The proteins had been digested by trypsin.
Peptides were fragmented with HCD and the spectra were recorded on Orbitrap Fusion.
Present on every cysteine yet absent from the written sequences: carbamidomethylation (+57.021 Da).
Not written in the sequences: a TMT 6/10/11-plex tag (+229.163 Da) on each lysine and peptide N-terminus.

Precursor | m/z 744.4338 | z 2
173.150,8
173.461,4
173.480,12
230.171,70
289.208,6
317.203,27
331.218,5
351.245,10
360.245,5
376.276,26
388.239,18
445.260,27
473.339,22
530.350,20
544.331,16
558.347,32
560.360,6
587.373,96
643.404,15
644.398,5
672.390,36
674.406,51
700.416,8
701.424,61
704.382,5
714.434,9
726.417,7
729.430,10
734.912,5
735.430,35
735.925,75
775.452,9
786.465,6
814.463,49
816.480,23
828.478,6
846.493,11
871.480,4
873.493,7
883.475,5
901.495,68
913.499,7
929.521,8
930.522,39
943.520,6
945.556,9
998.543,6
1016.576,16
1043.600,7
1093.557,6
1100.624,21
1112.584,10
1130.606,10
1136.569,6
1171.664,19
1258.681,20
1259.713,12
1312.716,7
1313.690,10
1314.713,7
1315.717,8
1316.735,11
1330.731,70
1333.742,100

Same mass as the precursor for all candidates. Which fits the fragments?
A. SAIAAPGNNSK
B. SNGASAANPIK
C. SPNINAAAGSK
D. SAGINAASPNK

Choice D, SAGINAASPNK.

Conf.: firm, 99%
Annotated peaks: 376.276 y1 +K, 587.373 y3 +PN, 674.406 y4 +S, 816.480 y6 +AA, 930.522 y7 +N, 1043.600 y8 +I, 1100.624 y9 +G, 1171.664 y10 +A, 317.203 b1 +S, 388.239 b2 +A, 445.260 b3 +G, 558.347 b4 +I, 672.390 b5 +N, 814.463 b7 +AA, 901.495 b8 +S, 998.543 b9 +P, 1112.584 b10 +N, 913.499 y7-NH3, 883.475 b8-H2O, 289.208 a1, 360.245 a2, 530.350 a4, 644.398 a5, 786.465 a7, 735.430 precursor-H2O^2, 735.925 precursor-NH3^2, 230.171 tag ion